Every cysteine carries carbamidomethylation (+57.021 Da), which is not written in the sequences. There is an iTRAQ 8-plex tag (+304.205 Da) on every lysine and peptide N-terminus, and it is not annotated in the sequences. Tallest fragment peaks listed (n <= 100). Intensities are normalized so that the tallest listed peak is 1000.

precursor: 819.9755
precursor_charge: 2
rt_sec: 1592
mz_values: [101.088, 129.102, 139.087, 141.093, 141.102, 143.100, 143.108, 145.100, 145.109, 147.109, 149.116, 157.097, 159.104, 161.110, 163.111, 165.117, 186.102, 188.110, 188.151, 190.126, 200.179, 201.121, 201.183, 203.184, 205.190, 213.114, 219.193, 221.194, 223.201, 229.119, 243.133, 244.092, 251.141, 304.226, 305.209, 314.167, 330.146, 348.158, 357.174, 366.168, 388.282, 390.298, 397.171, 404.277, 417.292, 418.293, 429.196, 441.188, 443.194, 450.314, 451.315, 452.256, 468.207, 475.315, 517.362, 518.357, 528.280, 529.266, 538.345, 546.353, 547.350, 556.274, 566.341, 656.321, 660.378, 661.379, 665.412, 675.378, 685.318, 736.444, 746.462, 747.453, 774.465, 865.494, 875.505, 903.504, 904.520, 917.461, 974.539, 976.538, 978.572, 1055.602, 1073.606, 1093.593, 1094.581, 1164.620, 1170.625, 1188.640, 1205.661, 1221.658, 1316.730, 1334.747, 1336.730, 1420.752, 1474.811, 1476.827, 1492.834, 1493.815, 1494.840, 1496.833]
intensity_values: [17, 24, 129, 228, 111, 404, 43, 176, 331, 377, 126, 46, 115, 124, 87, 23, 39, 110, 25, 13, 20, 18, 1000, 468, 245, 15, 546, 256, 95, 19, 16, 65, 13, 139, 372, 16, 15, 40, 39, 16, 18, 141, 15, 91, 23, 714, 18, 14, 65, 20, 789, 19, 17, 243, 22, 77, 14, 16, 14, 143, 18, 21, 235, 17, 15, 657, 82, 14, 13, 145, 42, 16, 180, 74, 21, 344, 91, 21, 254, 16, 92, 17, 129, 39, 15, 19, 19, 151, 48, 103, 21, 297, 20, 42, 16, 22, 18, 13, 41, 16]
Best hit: LGADIEAVDK
Conf.: very high, 99%
PTMs: only the fixed ones
Molecular formula: C58[13C]14H123N17[15N]2O23
Share of listed intensity explained: 44%
Cleavages seen: 9 of 9
From protein: Ribulose-phosphate 3-epimerase (rpe, B0JKD7)
Residues: 24-33
Species: Microcystis aeruginosa
Precursor neutral mass: 1637.936 Da
Marked peaks:
GAD internal: 244.092
cleaved tag: 305.209
IEA internal: 314.167
GADI internal: 357.174
a1: 390.298
b1: 418.293
ADIE internal: 429.196
y1: 451.315
b2: 475.315
a3: 518.357
b3: 546.353
y2: 566.341
b4: 661.379
y3: 665.412
y4: 736.444
a5: 746.462
b5: 774.465
y5: 865.494
a6: 875.505
b6: 903.504
b7: 974.539
y6: 978.572
b8-H2O: 1055.602
b8: 1073.606
y7: 1093.593
y8: 1164.620
b9-H2O: 1170.625
b9: 1188.640
y9: 1221.658

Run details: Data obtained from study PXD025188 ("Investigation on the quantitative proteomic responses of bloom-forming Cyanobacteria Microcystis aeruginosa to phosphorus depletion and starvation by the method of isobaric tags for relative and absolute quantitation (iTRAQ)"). Species of origin: Microcystis aeruginosa. Sample conditions: strain: FACHB-905; material: cells; medium: BG-11 with varied phosphorus; time: 7 days; mixed conditions: phosphorus 5.4 mg/L (2 replicates), 0.054 mg/L (3 replicates), 0 mg/L (3 replicates); fraction: SCX fraction 6. Digestion of the proteins employed trypsin. Spectra from Q Exactive HF, fragmentation method HCD.